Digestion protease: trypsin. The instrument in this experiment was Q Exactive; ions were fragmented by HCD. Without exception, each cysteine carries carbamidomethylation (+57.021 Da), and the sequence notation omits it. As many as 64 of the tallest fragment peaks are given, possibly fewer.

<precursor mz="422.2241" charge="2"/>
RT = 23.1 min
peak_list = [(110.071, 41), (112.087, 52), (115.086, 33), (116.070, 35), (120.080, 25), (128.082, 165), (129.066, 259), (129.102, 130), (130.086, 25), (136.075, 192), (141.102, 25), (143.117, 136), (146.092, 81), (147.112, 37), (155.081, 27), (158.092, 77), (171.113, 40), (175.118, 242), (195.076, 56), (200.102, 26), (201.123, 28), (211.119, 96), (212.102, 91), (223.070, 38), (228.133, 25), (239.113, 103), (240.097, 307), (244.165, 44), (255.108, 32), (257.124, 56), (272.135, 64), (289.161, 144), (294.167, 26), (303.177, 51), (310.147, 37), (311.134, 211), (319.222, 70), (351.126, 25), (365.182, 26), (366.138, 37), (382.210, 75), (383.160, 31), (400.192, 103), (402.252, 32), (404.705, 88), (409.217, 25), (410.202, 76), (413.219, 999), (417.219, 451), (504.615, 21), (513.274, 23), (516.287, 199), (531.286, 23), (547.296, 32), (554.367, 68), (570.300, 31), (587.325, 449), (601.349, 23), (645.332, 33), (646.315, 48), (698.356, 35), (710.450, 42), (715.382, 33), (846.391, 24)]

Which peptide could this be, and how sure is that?
QQAVQNR (prob. 99%)

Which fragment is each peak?
413.219 precursor-18^2+, 417.219 y3, 587.325 y5, 240.097 b2-17, 175.118 y1, 311.134 b3-17, 516.287 y4, 289.161 y2, 143.117 int(AV-28), 239.113 b2-18, 400.192 y3-17, 158.092 y1-17, 410.202 b4-17, 272.135 y2-17, 257.124 b2, 112.087 R-17 immonium, 171.113 int(AV), 310.147 b3-18, 698.356 y6-17, 715.382 y6, 570.300 y5-17, 294.167 y5^2+, 200.102 int(QA), 228.133 int(VQ), 409.217 b4-18